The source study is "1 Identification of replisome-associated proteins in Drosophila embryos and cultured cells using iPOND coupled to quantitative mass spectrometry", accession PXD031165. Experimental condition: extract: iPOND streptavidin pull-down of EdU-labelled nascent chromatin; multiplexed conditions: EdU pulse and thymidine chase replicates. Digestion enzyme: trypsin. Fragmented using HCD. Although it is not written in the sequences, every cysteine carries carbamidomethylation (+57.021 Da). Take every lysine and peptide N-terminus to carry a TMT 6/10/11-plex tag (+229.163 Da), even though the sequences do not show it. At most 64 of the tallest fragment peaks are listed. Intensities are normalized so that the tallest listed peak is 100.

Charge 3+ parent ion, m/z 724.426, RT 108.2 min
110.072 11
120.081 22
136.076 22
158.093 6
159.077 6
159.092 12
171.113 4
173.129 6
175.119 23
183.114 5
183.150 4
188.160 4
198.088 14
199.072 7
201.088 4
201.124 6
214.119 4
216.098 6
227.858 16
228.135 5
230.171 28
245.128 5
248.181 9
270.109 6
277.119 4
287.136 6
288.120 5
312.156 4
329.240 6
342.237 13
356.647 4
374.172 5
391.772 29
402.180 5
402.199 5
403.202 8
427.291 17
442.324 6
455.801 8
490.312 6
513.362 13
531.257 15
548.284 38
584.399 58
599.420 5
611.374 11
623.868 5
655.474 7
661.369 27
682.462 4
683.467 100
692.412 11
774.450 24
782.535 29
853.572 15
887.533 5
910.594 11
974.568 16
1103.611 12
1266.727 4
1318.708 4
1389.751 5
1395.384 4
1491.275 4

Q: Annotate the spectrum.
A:
175.119  y1 +R
548.284  y4 +PFE
661.369  y5 +L
774.450  y6 +L
887.533  y7 +I
974.568  y8 +S
1103.611  y9 +E
1318.708  y12 +GSA
1389.751  y13 +A
329.240  b1 +V
442.324  b2 +L
513.362  b3 +A
584.399  b4 +A
683.467  b5 +V
782.535  b6 +V
853.572  b7 +A
910.594  b8 +G
158.093  y1-NH3
287.136  y2-NH3
531.257  y4-NH3
1266.727  b12-H2O
655.474  a5
159.077  internal-SA
171.113  internal-AV
173.129  internal-SI-CO
183.114  internal-SI-H2O
198.088  internal-AGS-H2O
201.088  internal-AE
201.124  internal-SI
216.098  internal-AGS
228.135  internal-VAG
245.128  internal-PF
270.109  internal-SAE-H2O
277.119  internal-FE
288.120  internal-SAE
374.172  internal-PFE
427.291  internal-SILL
120.081  Imm-F
230.171  intact tag

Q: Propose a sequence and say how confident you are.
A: VLAAVVAGSAESILLPFER (0.99)

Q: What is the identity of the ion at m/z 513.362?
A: The peak at m/z 513.362 is the ion b3, which here means the first 3 residues (VLA), charge 1+.

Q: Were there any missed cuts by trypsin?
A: The peptide contains none.